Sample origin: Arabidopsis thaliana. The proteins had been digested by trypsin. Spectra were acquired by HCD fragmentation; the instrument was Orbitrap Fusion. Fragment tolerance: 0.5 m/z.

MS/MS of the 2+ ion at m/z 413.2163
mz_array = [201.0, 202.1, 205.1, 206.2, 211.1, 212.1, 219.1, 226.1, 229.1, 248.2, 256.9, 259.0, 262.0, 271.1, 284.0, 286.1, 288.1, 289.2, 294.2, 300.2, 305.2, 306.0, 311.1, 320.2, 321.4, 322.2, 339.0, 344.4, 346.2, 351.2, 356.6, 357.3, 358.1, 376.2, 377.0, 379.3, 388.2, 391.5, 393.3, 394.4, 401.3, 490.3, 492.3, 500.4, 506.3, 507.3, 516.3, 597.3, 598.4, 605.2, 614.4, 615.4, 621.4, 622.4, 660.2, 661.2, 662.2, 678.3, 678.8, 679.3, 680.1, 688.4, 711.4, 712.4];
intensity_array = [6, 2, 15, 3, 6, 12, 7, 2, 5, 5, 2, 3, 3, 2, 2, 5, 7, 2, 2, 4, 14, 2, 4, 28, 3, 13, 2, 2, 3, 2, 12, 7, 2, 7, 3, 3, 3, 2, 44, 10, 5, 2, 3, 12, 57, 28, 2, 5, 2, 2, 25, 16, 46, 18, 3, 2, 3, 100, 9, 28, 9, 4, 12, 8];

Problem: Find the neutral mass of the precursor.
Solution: 824.418 Da = 2 × (m/z − 1.00728).

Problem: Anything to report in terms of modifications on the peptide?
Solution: No, there is none to report.

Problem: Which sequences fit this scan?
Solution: FGDIAFR (very strong, 99%)

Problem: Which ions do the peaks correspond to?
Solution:
mz,ion
205.1,b2
305.2,y2-17
320.2,b3
322.2,y2
376.2,y3-17
393.3,y3
394.4,y3 iso1
506.3,y4
621.4,y5
622.4,y5 iso1
678.3,y6

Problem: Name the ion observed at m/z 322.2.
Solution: m/z 322.2 is due to y2, that is, the last 2 residues (FR), charge 1+.

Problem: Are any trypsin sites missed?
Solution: None present.